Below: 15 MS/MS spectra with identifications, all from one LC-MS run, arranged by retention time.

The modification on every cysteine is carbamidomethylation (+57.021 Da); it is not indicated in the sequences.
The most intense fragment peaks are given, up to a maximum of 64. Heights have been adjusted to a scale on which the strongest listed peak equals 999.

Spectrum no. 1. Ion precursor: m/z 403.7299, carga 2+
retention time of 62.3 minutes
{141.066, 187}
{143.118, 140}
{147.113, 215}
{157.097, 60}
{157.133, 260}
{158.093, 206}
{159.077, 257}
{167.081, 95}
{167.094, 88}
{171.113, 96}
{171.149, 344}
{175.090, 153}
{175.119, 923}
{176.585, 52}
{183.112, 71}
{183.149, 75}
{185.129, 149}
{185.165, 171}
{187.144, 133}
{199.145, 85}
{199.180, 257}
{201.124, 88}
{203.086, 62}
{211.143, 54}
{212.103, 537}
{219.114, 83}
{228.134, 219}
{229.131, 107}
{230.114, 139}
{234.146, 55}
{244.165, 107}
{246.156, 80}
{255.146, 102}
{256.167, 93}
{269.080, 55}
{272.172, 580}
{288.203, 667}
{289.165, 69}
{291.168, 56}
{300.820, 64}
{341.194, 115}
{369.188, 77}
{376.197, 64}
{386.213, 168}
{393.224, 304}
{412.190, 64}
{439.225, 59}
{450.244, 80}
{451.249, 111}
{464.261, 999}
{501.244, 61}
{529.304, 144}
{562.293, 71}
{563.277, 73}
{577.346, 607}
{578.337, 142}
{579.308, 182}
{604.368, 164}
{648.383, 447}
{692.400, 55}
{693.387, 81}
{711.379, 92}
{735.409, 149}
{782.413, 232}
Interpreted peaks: 141.066: b2-H2O | 157.133: int(AL-CO) | 158.093: y1-NH3 | 159.077: b2 | 175.119: y1 | 185.129: int(AL) | 212.103: b3-H2O | 219.114: int(AF) | 229.131: y2-NH3 | 230.114: b3 | 246.156: y2 | 256.167: int(ALA) | 376.197: y3-NH3 | 393.224: y3 | 464.261: y4 | 577.346: y5 | 648.383: y6 | 735.409: y7
Suggested sequence: ASALAFAR [0.99]
Molecular formula: C36H59N11O10
Theoretical neutral mass: 805.4446 Da

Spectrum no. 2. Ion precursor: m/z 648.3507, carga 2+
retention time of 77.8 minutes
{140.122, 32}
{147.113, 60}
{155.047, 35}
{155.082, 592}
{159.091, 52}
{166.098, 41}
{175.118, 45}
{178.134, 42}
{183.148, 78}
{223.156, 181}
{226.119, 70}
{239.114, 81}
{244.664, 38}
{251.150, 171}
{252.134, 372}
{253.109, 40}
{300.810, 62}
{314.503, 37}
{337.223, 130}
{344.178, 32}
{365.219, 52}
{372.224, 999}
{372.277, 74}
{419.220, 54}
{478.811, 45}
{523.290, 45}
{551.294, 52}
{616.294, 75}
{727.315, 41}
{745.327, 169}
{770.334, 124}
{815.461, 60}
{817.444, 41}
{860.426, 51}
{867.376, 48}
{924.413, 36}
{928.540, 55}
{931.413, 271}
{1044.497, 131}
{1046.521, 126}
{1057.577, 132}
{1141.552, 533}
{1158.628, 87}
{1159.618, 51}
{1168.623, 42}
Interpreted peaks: 175.118: y1 | 239.114: b2 | 815.461: y7 | 928.540: y8 | 1057.577: y9 | 1158.628: y10
Suggested sequence: HTELSTPELLR [0.90]
Molecular formula: C56H94N16O19
Theoretical neutral mass: 1294.6881 Da
Likely interfering peptide: GPPLWEEDPGAK [z=2] - 147.113: y1 | 155.082: b2 | 252.134: b3 | 365.219: b4 | 372.224: y4 | 551.294: b5 | 616.294: y6 | 931.413: y8 | 1044.497: y9 | 1141.552: y10

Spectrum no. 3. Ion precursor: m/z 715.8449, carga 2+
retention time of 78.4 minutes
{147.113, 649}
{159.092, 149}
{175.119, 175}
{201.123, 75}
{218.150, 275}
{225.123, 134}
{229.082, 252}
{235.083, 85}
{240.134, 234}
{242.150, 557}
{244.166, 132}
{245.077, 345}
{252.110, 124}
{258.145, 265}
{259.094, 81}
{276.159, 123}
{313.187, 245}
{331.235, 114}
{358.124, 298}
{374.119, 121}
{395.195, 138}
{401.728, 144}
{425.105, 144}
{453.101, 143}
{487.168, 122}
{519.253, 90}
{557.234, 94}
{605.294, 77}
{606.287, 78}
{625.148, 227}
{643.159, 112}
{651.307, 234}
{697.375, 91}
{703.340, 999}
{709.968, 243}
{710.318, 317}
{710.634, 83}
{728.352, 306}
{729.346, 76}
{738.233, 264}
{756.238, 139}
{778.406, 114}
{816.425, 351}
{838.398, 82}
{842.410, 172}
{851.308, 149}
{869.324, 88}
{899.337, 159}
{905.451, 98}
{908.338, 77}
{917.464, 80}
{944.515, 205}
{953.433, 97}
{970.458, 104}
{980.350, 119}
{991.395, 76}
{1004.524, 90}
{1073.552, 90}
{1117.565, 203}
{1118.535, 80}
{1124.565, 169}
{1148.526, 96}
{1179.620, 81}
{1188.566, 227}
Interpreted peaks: 147.113: y1 | 159.092: immonium W | 229.082: b2 | 258.145: y2-H2O | 276.159: y2 | 358.124: b3 | 374.119: int(DEE) | 487.168: b4 | 519.253: y4 | 557.234: int(PSGWE) | 606.287: y5 | 703.340: y6 | 728.352: b6 | 816.425: y7 | 944.515: y8 | 1073.552: y9
Suggested sequence: [+42.0106]-ADEEKLPSGWEK [0.99]
Molecular formula: C63H95N15O23
Theoretical neutral mass: 1429.6725 Da
Likely interfering peptide: LQAFQGYQVTM[+15.9949]K [z=2] - 242.150: b2 | 313.187: b3 | 395.195: y3 | 842.410: y7 | 1188.566: y10

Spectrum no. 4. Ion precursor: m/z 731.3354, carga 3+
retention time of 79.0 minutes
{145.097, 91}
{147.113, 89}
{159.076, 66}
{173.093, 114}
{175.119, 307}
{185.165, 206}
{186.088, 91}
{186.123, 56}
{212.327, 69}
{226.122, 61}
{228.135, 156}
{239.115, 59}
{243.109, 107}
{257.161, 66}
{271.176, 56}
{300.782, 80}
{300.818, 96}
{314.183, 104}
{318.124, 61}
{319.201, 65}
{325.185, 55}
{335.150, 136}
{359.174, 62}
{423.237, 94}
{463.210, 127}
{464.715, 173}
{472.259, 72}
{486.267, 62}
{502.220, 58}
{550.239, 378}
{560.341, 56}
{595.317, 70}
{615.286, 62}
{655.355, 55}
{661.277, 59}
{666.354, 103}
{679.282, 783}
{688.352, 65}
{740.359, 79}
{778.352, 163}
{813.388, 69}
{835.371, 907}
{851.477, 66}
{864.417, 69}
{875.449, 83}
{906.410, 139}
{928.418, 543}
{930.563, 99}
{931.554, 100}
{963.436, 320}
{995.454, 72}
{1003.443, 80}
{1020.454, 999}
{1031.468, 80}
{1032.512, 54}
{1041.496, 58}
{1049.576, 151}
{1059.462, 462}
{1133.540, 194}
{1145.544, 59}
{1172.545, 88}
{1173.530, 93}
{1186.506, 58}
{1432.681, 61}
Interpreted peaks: 145.097: a2 | 173.093: b2 | 175.119: y1 | 186.088: int(GGA) | 228.135: int(LGG) | 239.115: int(HT) | 243.109: int(GGAG) | 318.124: y2-NH3 | 335.150: y2 | 359.174: int(MLGG) | 423.237: b4 | 463.210: y3 | 464.715: b9++ | 502.220: y10-NH3++ | 550.239: y4 | 595.317: b6 | 615.286: b12++ | 661.277: y5-H2O | 666.354: b7 | 679.282: y5 | 778.352: y6 | 813.388: b8 | 835.371: y7 | 864.417: b9-CH4SO | 906.410: y8 | 928.418: b9 | 963.436: y9 | 1003.443: y10-NH3 | 1020.454: y10 | 1031.468: a10 | 1059.462: b10 | 1133.540: y11 | 1172.545: b11
Suggested sequence: TAIHTAAM[+15.9949]DMLGGAGVESQCR [0.99]
Molecular formula: C87H146N28O32S3
Theoretical neutral mass: 2190.9820 Da

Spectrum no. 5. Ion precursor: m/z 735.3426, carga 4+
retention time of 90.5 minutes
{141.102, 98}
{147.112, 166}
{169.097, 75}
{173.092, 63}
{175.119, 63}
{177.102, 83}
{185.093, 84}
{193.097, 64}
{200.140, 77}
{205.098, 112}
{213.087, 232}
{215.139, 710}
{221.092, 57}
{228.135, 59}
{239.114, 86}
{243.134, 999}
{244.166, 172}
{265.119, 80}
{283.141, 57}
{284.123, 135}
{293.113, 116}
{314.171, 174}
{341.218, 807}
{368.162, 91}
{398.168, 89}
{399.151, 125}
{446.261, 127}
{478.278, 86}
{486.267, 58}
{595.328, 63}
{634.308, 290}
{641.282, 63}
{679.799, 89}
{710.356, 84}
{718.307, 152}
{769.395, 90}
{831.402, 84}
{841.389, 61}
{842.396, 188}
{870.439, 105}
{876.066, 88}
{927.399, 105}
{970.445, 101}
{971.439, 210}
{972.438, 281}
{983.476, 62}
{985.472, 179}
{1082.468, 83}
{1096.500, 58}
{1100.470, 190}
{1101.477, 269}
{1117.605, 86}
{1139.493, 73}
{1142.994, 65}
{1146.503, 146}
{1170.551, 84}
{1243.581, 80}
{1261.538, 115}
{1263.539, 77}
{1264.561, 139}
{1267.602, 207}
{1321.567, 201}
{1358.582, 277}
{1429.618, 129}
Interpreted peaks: 141.102: int(AP-CO) | 147.112: y1 | 169.097: int(AP) | 185.093: int(PD-CO) | 213.087: int(PD) | 215.139: a2 | 243.134: b2 | 244.166: y2 | 265.119: int(TY) | 283.141: int(PGQ) | 284.123: int(APD) | 314.171: b3 | 341.218: y3 | 398.168: int(DPGQ) | 399.151: int(PDAD) | 478.278: y4 | 634.308: y11++ | 769.395: y6 | 870.439: y7 | 985.472: y8 | 1096.500: y9-NH3 | 1170.551: y10 | 1264.561: y22++ | 1267.602: y11
Suggested sequence: LEAPDADELPRSDFDPGQDTYQHPPK [0.90]
Molecular formula: C128H188N34O46
Theoretical neutral mass: 2937.3417 Da

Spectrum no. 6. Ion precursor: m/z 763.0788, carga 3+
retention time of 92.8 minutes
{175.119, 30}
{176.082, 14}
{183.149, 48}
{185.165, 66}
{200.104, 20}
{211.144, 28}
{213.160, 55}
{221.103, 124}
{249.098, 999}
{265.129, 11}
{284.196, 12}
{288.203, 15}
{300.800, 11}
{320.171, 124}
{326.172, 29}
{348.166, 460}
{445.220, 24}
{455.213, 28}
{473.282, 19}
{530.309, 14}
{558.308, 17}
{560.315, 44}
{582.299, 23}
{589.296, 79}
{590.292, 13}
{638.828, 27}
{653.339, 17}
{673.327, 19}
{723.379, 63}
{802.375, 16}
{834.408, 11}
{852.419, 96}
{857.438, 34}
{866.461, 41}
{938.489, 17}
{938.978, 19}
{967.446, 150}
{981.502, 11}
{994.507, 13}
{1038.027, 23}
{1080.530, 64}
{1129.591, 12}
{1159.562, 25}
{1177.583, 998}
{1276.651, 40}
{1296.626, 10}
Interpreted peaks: 185.165: a2 | 213.160: b2 | 284.196: b3 | 582.299: y6 | 653.339: y7 | 866.461: y16++ | 938.489: y18++ | 981.502: y10 | 1038.027: y20++ | 1296.626: y12
Suggested sequence: LVAQGSPPLKEWQSLAGPHGSK [0.90]
Molecular formula: C103H163N29O30
Theoretical neutral mass: 2286.2121 Da

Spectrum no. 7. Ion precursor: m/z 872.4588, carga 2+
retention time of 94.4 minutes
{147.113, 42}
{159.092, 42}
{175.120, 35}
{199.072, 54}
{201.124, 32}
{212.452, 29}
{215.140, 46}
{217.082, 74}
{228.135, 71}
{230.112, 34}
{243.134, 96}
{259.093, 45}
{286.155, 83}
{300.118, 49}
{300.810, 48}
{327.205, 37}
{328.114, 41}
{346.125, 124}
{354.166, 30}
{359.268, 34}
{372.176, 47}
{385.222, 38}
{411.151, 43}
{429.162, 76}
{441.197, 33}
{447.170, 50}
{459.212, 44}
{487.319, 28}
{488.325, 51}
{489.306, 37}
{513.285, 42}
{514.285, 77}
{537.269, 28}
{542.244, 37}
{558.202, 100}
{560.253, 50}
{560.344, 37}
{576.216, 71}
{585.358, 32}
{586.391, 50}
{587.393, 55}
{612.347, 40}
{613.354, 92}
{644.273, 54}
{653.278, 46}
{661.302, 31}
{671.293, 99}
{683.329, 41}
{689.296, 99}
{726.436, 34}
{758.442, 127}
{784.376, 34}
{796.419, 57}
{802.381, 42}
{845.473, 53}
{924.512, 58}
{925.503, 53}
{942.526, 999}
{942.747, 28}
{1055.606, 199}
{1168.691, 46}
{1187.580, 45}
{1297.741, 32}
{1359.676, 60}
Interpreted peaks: 147.113: y1 | 199.072: int(SE-H2O) | 215.140: int(EL-CO) | 217.082: int(SE) | 230.112: int(TQ) | 243.134: int(EL) | 259.093: int(EE) | 300.118: b3-H2O | 328.114: int(SEE-H2O) | 346.125: int(SEE) | 354.166: int(EEL-H2O) | 372.176: int(EEL) | 429.162: b4-H2O | 447.170: b4 | 459.212: int(SEEL) | 489.306: y4 | 558.202: b5-H2O | 560.344: y5 | 576.216: b5 | 661.302: a6 | 671.293: b6-H2O | 689.296: b6 | 758.442: y7 | 784.376: b7-H2O | 802.381: b7 | 845.473: y8 | 924.512: y9-H2O | 925.503: y9-NH3 | 942.526: y9 | 1055.606: y10 | 1168.691: y11 | 1297.741: y12
Suggested sequence: ETSEELLPSPTATQIK [0.95]
Molecular formula: C75H126N18O29
Theoretical neutral mass: 1742.8938 Da

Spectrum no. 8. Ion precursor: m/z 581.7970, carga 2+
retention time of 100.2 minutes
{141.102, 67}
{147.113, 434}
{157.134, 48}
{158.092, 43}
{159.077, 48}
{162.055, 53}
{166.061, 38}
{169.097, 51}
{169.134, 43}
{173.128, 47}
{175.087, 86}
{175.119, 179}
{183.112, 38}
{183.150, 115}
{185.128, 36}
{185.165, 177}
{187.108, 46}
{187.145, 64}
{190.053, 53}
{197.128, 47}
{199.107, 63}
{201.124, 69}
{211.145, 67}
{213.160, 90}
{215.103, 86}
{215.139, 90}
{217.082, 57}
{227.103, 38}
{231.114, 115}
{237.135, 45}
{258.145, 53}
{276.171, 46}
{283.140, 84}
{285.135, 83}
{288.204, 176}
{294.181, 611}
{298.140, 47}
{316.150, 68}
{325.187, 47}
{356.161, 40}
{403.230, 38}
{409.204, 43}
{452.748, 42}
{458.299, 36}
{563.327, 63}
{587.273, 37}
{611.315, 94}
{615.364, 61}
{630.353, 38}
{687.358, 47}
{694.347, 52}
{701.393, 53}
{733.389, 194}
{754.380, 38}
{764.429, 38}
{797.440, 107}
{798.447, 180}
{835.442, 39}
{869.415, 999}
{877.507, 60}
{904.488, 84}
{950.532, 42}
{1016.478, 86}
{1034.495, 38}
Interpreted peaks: 147.113: y1 | 183.150: int(PI-CO) | 211.145: int(PI) | 231.114: a2 | 276.171: y2-H2O | 294.181: y2 | 356.161: b3 | 409.204: y3 | 452.748: y7++ | 611.315: int(PIRED) | 694.347: y5 | 869.415: b7 | 904.488: y7 | 1016.478: b8
Suggested sequence: [-17.0265]-QFPIREDFK [0.99]
Molecular formula: C55H79N13O15
Theoretical neutral mass: 1161.5819 Da

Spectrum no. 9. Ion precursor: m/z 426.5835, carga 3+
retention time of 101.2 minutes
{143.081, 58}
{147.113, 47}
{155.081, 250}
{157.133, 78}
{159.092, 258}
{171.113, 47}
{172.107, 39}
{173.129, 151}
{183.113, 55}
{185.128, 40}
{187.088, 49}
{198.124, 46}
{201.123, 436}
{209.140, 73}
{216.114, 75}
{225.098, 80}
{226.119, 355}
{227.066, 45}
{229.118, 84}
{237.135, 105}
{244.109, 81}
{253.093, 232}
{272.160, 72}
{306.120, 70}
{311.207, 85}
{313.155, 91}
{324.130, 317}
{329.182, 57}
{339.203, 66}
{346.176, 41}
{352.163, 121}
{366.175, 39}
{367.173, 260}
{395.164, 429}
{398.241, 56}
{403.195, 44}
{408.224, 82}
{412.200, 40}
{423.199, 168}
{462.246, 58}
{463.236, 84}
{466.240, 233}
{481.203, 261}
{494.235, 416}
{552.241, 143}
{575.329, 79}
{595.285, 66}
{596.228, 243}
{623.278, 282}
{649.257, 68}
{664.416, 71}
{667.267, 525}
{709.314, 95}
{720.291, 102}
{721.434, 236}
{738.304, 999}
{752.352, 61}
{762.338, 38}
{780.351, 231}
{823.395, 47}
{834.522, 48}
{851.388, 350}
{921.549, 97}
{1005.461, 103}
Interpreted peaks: 147.113: y1 | 159.092: immonium W | 171.113: b2 | 664.416: y6 | 721.434: y7 | 834.522: y8 | 921.549: y9
Suggested sequence: LGWSIGPGHLIK [0.90]
Molecular formula: C61H96N16O14
Theoretical neutral mass: 1276.7292 Da

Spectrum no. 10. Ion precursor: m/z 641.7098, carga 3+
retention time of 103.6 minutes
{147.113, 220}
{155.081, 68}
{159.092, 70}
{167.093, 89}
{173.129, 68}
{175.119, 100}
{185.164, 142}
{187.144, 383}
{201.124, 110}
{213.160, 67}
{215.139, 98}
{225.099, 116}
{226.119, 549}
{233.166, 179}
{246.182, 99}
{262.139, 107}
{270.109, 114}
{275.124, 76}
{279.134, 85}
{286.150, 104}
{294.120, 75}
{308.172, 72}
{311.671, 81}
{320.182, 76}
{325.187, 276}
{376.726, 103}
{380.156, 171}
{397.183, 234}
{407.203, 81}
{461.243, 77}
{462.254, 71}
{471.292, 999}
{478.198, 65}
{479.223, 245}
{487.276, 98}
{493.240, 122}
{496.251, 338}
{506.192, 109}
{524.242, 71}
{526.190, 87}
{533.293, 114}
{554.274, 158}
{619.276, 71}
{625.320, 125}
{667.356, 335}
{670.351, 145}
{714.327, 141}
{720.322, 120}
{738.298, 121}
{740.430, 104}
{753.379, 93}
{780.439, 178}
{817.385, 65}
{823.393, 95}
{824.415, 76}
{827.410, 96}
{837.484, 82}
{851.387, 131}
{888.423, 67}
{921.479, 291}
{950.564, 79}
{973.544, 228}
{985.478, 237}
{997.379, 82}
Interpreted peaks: 147.113: y1 | 185.164: a2 | 213.160: b2 | 487.276: y8++ | 740.430: b7 | 837.484: b8 | 950.564: b9 | 973.544: y8
Suggested sequence: LVNIKGDPIPNQQVFIK [0.90]
Molecular formula: C89H147N23O24
Theoretical neutral mass: 1922.0989 Da

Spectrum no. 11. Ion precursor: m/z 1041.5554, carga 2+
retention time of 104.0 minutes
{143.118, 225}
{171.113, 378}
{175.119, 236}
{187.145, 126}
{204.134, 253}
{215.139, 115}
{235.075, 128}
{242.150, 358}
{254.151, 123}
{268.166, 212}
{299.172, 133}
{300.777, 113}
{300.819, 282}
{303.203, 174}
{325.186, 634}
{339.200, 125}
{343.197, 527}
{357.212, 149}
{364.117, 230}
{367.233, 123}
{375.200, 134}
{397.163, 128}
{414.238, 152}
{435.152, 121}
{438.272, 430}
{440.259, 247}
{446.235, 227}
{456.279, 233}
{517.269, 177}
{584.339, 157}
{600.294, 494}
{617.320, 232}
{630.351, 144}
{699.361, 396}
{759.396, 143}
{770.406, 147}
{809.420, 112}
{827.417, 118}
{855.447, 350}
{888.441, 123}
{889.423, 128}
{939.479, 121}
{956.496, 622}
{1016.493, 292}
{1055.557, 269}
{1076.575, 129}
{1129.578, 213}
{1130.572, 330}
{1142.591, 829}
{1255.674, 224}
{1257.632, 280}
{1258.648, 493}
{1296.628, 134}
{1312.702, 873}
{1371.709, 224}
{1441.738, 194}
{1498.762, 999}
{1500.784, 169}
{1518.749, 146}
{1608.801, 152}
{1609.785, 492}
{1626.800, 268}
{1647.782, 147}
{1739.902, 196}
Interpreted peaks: 143.118: a2 | 171.113: b2 | 187.145: int(TL-CO) | 204.134: y2 | 215.139: int(TL) | 242.150: b3 | 299.172: int(LQG) | 303.203: y3 | 325.186: b4-H2O | 343.197: b4 | 357.212: int(GLSV) | 397.163: int(VCH) | 438.272: b5-H2O | 440.259: y4 | 456.279: b5 | 584.339: b6 | 600.294: y5 | 699.361: y6 | 770.406: b8 | 809.420: b9-H2O | 827.417: b9 | 855.447: y8 | 939.479: y9-NH3 | 956.496: y9 | 1055.557: y10 | 1142.591: y11 | 1255.674: y12 | 1312.702: y13 | 1441.738: y14 | 1498.762: y15 | 1608.801: y16-H2O | 1609.785: y16-NH3 | 1626.800: y16 | 1739.902: y17
Suggested sequence: AVATLQGEGLSVTGVVCHVGK [0.99]
Molecular formula: C89H152N26O29S
Theoretical neutral mass: 2081.0939 Da

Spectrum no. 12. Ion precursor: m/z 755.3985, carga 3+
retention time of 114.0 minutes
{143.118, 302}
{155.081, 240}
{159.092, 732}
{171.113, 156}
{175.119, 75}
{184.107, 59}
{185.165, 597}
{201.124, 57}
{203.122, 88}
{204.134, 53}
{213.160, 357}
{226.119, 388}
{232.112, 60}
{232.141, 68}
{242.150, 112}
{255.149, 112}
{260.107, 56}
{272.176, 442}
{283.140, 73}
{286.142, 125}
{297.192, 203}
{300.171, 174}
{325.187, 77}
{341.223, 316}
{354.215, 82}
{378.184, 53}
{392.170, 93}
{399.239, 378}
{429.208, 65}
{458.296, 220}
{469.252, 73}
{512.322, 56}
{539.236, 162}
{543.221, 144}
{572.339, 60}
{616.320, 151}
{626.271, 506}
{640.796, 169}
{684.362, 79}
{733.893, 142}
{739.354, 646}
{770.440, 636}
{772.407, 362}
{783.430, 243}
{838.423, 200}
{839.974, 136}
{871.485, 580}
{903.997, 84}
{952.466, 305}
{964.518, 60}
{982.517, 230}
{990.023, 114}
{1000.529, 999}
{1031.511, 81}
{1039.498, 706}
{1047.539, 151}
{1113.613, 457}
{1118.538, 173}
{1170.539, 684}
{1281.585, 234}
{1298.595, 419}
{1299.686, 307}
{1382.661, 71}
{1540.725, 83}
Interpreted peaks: 143.118: a2 | 171.113: b2 | 175.119: y1 | 286.142: b3 | 469.252: y7++ | 684.362: y11++ | 733.893: y12++ | 783.430: y13++ | 839.974: y14++ | 903.997: y15++ | 990.023: y17++ | 1047.539: y18++
Suggested sequence: GLDGDQLVVLTESPFRPHQR [0.90]
Molecular formula: C99H158N30O31
Theoretical neutral mass: 2263.1709 Da
Likely interfering peptide: VIQMSNVLSFCGR [z=2] - 213.160: b2 | 232.141: y2 | 392.170: y3 | 539.236: y4 | 626.271: y5 | 739.354: y6 | 772.407: b7 | 838.423: y7 | 952.466: y8 | 1039.498: y9 | 1170.539: y10 | 1298.595: y11

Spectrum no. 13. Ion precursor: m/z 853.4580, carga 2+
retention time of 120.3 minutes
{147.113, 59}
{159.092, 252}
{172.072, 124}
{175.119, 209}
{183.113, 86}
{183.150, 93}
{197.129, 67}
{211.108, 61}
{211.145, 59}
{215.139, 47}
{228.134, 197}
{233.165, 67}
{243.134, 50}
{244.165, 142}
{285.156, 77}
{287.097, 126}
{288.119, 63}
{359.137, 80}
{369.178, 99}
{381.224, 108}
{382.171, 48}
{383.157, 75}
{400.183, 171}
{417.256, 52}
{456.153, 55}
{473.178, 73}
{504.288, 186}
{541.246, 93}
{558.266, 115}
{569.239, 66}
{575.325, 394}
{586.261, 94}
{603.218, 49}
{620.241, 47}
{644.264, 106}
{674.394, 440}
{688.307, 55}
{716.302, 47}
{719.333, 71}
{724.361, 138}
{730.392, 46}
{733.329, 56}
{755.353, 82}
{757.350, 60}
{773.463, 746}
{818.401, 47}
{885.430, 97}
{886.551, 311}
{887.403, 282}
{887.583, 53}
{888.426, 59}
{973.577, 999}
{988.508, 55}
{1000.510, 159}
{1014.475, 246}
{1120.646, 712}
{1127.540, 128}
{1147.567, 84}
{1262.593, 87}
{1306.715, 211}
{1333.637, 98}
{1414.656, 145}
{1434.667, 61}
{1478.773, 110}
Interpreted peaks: 159.092: immonium W | 172.072: int(NG) | 175.119: y1 | 211.108: b2-NH3 | 228.134: b2 | 285.156: b3 | 287.097: int(NGD) | 359.137: int(GDW) | 382.171: b4-H2O | 383.157: b4-NH3 | 400.183: b4 | 417.256: y3 | 473.178: int(NGDW) | 504.288: y4 | 558.266: a5 | 569.239: b5-NH3 | 575.325: y5 | 586.261: b5 | 674.394: y6 | 716.302: b6-NH3 | 733.329: b6 | 773.463: y7 | 886.551: y8 | 973.577: y9 | 1120.646: y10 | 1306.715: y11 | 1478.773: y13
Suggested sequence: LNGDWFSIVVASNKR [0.99]
Molecular formula: C77H120N22O22
Theoretical neutral mass: 1704.8948 Da
Likely interfering peptide: KIEIDNGDELTADFLYDEVHPK [z=3] - 147.113: y1 | 244.165: y2 | 381.224: y3 | 724.361: y6 | 885.430: b8 | 1000.510: y8 | 1014.475: b9 | 1333.637: y11

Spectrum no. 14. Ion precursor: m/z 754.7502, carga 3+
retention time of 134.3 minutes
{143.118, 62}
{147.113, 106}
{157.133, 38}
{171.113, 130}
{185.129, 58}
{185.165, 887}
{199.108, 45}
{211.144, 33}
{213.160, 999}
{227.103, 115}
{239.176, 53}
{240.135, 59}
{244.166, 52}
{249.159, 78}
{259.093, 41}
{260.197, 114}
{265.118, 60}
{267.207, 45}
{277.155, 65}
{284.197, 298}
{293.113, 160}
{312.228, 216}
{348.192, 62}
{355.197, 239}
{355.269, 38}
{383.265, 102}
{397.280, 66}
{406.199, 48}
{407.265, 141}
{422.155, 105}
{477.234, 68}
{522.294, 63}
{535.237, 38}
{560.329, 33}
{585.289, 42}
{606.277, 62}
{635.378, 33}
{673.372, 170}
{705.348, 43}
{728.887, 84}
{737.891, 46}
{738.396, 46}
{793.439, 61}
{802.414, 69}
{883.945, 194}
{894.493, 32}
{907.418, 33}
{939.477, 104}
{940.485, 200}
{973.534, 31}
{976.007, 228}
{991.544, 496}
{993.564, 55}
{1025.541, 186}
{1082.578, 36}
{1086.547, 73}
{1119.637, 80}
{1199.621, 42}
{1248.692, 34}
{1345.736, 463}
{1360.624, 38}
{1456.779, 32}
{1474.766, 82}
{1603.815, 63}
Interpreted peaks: 143.118: int(VA-CO) | 147.113: y1 | 157.133: int(AL-CO) | 171.113: int(VA) | 185.129: int(AL) | 185.165: a2 | 199.108: int(PT) | 213.160: b2 | 227.103: int(EP) | 249.159: int(LY-CO) | 259.093: int(EE) | 260.197: y2 | 265.118: int(YE-CO) | 277.155: int(LY) | 284.197: int(LVA) | 293.113: int(YE) | 312.228: b3 | 348.192: int(ALY) | 355.197: int(PEK) | 355.269: a4 | 383.265: b4 | 397.280: int(LVAL) | 406.199: int(LYE) | 407.265: y3 | 422.155: int(YEE) | 477.234: int(ALYE) | 522.294: y4 | 535.237: int(LYEE) | 560.329: y10++ | 585.289: int(PTSALD) | 635.378: y5 | 673.372: y12++ | 728.887: y13-H2O++ | 737.891: y13++ | 738.396: y13++ isotope | 793.439: y7 | 802.414: y14++ | 883.945: y15++ | 894.493: y8 | 940.485: y16++ | 973.534: y9-H2O | 976.007: y17++ | 991.544: y9 | 1025.541: y18++ | 1119.637: y10 | 1248.692: y11 | 1345.736: y12 | 1456.779: y13-H2O | 1474.766: y13 | 1603.815: y14
Suggested sequence: VLVALYEEPEKPTSALDFLK [0.99]
Molecular formula: C106H168N22O32
Theoretical neutral mass: 2261.2195 Da

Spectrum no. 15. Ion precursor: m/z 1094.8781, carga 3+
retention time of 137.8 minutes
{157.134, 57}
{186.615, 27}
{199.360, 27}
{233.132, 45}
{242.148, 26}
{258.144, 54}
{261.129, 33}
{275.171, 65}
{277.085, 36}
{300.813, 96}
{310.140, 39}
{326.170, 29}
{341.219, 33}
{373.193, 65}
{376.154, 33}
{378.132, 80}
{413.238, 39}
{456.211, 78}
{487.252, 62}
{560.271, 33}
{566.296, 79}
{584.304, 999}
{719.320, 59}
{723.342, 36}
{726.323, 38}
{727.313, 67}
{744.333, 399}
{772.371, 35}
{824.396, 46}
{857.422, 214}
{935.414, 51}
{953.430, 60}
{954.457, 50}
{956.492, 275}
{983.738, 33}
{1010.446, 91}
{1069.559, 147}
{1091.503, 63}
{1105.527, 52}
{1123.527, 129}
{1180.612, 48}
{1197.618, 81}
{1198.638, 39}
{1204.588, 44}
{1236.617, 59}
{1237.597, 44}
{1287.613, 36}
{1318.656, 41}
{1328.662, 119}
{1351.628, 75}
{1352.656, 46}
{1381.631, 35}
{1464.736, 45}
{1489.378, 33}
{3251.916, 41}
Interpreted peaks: 157.134: a2 | 233.132: int(M[+15.9949]I-CO) | 242.148: int(QL) | 258.144: y2-NH3 | 261.129: int(M[+15.9949]I) | 275.171: y2 | 277.085: int(EM[+15.9949]) | 310.140: int(PPD) | 341.219: int(QLV) | 376.154: int(IDM[+15.9949]) | 378.132: int(TEM[+15.9949]) | 413.238: b4 | 487.252: y4 | 560.271: b5 | 566.296: y5-H2O | 584.304: y5 | 723.342: b6 | 726.323: y6-H2O | 727.313: y6-NH3 | 744.333: y6 | 824.396: b7 | 857.422: y7 | 935.414: b8-H2O | 953.430: b8 | 956.492: y8 | 1010.446: b9 | 1069.559: y9 | 1105.527: b10-H2O | 1123.527: b10 | 1180.612: y10-NH3 | 1197.618: y10 | 1236.617: b11 | 1328.662: y11 | 1351.628: b12 | 1464.736: b13
Suggested sequence: ALIDM[+15.9949]YTEGILDLTEM[+15.9949]IMQLVICPPDQK [0.98]
Molecular formula: C143H236N32O47S4
Theoretical neutral mass: 3281.5943 Da

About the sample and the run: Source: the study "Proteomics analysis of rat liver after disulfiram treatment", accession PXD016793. Derived from Rattus norvegicus. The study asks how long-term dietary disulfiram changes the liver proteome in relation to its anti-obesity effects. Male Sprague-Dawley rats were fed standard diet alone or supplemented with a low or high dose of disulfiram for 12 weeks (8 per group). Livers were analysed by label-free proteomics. Sample conditions: strain: Sprague-Dawley; material: liver; treatment: disulfiram; dose: 100 mg/kg body weight; medium: standard diet; time: 12 weeks. Digestion was done with trypsin. Acquisition: HCD on Q Exactive.